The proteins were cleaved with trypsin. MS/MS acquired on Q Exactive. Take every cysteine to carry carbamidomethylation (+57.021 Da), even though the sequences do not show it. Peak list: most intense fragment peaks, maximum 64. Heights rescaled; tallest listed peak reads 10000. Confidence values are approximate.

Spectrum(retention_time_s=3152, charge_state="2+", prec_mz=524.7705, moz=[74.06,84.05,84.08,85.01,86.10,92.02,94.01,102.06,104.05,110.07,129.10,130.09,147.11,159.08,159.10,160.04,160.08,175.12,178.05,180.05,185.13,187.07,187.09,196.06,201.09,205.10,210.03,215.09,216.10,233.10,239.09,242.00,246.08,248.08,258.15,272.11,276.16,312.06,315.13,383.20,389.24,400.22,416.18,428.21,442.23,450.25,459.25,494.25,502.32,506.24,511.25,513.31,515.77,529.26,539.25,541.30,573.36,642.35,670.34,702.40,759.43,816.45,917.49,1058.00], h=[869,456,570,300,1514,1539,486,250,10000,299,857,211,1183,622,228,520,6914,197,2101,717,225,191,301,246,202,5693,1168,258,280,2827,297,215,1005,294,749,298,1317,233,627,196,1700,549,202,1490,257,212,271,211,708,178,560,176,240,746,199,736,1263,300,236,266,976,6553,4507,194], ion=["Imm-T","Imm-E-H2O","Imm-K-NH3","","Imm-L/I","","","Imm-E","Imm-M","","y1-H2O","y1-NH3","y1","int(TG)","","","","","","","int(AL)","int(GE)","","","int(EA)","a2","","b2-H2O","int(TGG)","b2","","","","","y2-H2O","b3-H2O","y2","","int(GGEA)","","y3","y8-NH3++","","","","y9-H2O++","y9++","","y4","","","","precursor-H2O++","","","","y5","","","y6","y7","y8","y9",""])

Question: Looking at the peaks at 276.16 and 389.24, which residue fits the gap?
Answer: gap=113.08; residue=leucine or isoleucine (L/I); residue mass=113.08

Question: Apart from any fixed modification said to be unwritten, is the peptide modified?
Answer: No reportable modification.

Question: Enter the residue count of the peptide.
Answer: 10 residues long.

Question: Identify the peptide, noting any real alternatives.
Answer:
- MTGGEALIEK 99%

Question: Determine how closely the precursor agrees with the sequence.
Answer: Against the calculated m/z of 524.7708, the error is -0.6 ppm.